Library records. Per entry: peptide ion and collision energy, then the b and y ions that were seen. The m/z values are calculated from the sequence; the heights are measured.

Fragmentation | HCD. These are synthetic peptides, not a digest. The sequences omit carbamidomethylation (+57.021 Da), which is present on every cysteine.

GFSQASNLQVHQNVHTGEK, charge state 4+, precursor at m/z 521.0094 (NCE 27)
147.1128;6 <y1>
205.0972;36 <b2>
292.1292;9 <b3>
333.1768;2 <y3>
434.2245;9 <y4>
456.7303;3 <y8^2+>
463.9126;3 <y12^3+>
501.9269;10 <y13^3+>
525.2598;37 <y9^2+>
530.9376;33 <y14^3+>
554.6166;43 <y15^3+>
571.2834;10 <y5>
574.7940;27 <y10^2+>
597.3029;6 <y16^3+>
626.3135;14 <y17^3+>
638.8233;28 <y11^2+>
695.3653;36 <y12^2+>
752.3868;31 <y13^2+>
784.3948;3 <y7>
795.9028;58 <y14^2+>
831.4213;100 <y15^2+>
912.4534;8 <y8>
1049.5123;6 <y9>

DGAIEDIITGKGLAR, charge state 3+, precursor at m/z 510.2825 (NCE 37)
173.0557;69 <b2>
175.1190;8 <y1>
244.0928;45 <b3>
246.1561;3 <y2>
301.1927;2 <y6^2+>
351.7165;15 <y7^2+>
357.1768;2 <b4>
359.2401;2 <y3>
408.2585;15 <y8^2+>
416.2616;22 <y4>
464.8005;11 <y9^2+>
522.3140;12 <y10^2+>
544.3566;7 <y5>
586.8353;21 <y11^2+>
601.3780;47 <y6>
643.3774;6 <y12^2+>
702.4257;100 <y7>
815.5098;58 <y8>
928.5938;10 <y9>
1043.6207;14 <y10>
1172.6633;5 <y11>

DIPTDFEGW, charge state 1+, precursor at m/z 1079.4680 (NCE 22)
538.2296;3 <y4>
542.2457;2 <b5>
653.2566;3 <y5>
689.3141;11 <b6>
818.3567;15 <b7>
851.3570;100 <y7>
875.3781;8 <b8>

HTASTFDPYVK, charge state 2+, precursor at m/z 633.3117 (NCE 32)
147.1128;17 <y1>
239.1139;48 <b2>
246.1812;28 <y2>
310.1510;4 <b3>
380.6667;2 <b7^2+>
397.1830;3 <b4>
409.2445;6 <y3>
429.1931;10 <b8^2+>
498.2307;3 <b5>
506.2973;100 <y4>
621.3243;3 <y5>
645.2991;3 <b6>
760.3260;41 <b7>
768.3926;2 <y6>
857.3788;2 <b8>
869.4404;2 <y7>
956.4724;6 <y8>
1020.4421;8 <b9>
1027.5095;16 <y9>
1119.5105;2 <b10>
1128.5571;12 <y10>

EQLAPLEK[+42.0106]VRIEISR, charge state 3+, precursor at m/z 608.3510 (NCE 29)
258.1085;6 <b2>
371.1925;3 <b3>
521.8220;2 <y8^2+>
586.3433;4 <y9^2+>
642.8853;4 <y10^2+>
691.4117;100 <y11^2+>
726.9303;30 <y12^2+>
783.4723;31 <y13^2+>

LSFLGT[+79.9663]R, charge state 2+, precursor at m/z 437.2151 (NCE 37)
175.1190;85 <y1>
201.1234;100 <b2>
348.1918;10 <b3>
413.1544;15 <y3>
526.2385;24 <y4>
673.3069;16 <y5>
760.3389;31 <y6>

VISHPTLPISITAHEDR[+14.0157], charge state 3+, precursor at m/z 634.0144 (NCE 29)
189.1346;12 <y1>
213.1598;3 <b2>
285.6352;11 <y4^2+>
304.1616;3 <y2>
321.1537;3 <y5^2+>
371.6776;12 <y6^2+>
423.2476;12 <b8^2+>
428.2196;5 <y7^2+>
433.2041;6 <y3>
437.2507;16 <b4>
471.7356;4 <y8^2+>
523.3057;5 <b10^2+>
528.2776;4 <y9^2+>
570.2631;31 <y4>
576.8040;35 <y10^2+>
633.3461;100 <y11^2+>
641.3002;24 <y5>
732.3963;85 <y13^2+>
742.3478;49 <y6>
748.4352;33 <b7>
844.4418;14 <y15^2+>
855.4319;14 <y7>
856.4543;4 <b16^2+>
942.4639;34 <y8>
958.5720;15 <b9>
1045.6040;5 <b10>
1152.6007;30 <y10>
1158.6881;4 <b11>

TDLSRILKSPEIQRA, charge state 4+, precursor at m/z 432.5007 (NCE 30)
217.0819;20 <b2>
244.1530;2 <y4^2+>
246.1561;7 <y2>
357.2007;100 <y6^2+>
371.2205;3 <b10^3+>
374.2146;35 <y3>
400.7167;21 <y7^2+>
464.7642;2 <y8^2+>
466.6123;18 <y12^3+>
487.2987;55 <y4>
504.3070;66 <y13^3+>
507.8008;4 <b9^2+>
542.6493;57 <y14^3+>
556.3271;3 <b10^2+>
616.3413;36 <y5>
620.8484;3 <b11^2+>
699.4148;17 <y12^2+>
713.3940;70 <y6>
800.4261;25 <y7>
928.5211;4 <y8>

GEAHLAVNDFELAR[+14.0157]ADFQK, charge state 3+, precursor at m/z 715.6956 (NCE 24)
147.1128;11 <y1>
187.0713;5 <b2>
275.1714;1 <y2>
395.1674;23 <b4>
422.2398;20 <y3>
454.2170;3 <b9^2+>
481.7745;5 <y8^2+>
508.2514;36 <b5>
579.2885;13 <b6>
592.2725;4 <b11^2+>
619.8300;13 <y10^2+>
677.3435;4 <y11^2+>
678.3569;9 <b7>
734.3650;17 <y12^2+>
769.3915;5 <b14^2+>
783.8992;31 <y13^2+>
804.9101;3 <b15^2+>
819.4177;100 <y14^2+>
849.4577;1 <y7>
862.4235;45 <b16^2+>
875.9598;69 <y15^2+>
907.4268;10 <b9>
935.9578;16 <b17^2+>
944.4892;13 <y16^2+>
980.0078;8 <y17^2+>
999.9871;23 <b18^2+>
1183.5378;2 <b11>

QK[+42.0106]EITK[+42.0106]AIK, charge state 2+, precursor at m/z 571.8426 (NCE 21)
147.1128;31 <y1>
260.1969;10 <y2>
299.1714;22 <b2>
331.2340;18 <y3>
428.2140;4 <b3>
442.2478;3 <b7^2+>
501.3395;21 <y4>
507.8133;6 <y8^2+>
602.3872;92 <y5>
715.4713;42 <y6>
844.5139;100 <y7>
996.5724;3 <b8>
1014.6194;3 <y8>

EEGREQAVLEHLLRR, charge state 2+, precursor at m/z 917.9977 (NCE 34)
175.1190;100 <y1>
472.2150;7 <b4>
557.3882;3 <y4>
601.2576;7 <b5>
639.8073;12 <b11^2+>
694.4471;10 <y5>
696.3493;5 <b12^2+>
729.3162;3 <b6>
752.8914;5 <b13^2+>
788.9551;24 <y13^2+>
830.9419;37 <b14^2+>
853.4764;14 <y14^2+>
1012.5058;6 <b9>
1141.5483;23 <b10>
1363.7805;5 <y11>
1391.6914;4 <b12>
1504.7754;4 <b13>
1660.8766;10 <b14>